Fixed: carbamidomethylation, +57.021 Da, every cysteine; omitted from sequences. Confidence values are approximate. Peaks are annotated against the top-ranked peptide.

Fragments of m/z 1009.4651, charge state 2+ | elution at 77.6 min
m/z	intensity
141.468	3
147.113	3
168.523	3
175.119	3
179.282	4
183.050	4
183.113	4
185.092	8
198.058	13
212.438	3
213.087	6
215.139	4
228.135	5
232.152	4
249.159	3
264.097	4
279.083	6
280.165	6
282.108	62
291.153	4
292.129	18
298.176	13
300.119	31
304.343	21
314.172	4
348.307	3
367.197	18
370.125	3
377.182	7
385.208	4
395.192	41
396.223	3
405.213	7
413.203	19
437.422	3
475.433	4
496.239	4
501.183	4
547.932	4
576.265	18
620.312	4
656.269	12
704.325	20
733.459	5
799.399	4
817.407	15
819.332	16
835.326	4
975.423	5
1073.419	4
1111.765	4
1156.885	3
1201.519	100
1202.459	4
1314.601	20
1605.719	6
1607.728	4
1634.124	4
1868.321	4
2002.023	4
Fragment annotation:
147.113,y1 +K
367.197,y3 +GY
496.239,y4 +E
656.269,y5 +C
819.332,y6 +Y
975.423,y8 +GV
1201.519,y10 +PE
1314.601,y11 +I
1605.719,y13 +YQ
213.087,b2 +DP
300.119,b3 +S
413.203,b4 +I
576.265,b5 +Y
704.325,b6 +Q
817.407,b7 +I
282.108,b3-H2O
395.192,b4-H2O
799.399,b7-H2O
185.092,a2
385.208,a4
280.165,int(PSI-H2O)
292.129,int(YQ)
298.176,int(PSI)
405.213,int(IYQ)
Top candidate: DPSIYQIPEGVYCEGYK (prob. 99%)
Mods: only the fixed ones
Molecular formula: C91H132N20O30S
Mass error: +0.9 ppm
Backbone bonds with an ion: 12 of 16
Neutral mass: 2016.916 Da

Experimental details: The protease used was trypsin. The mass spectrometer used for acquisition was Q Exactive.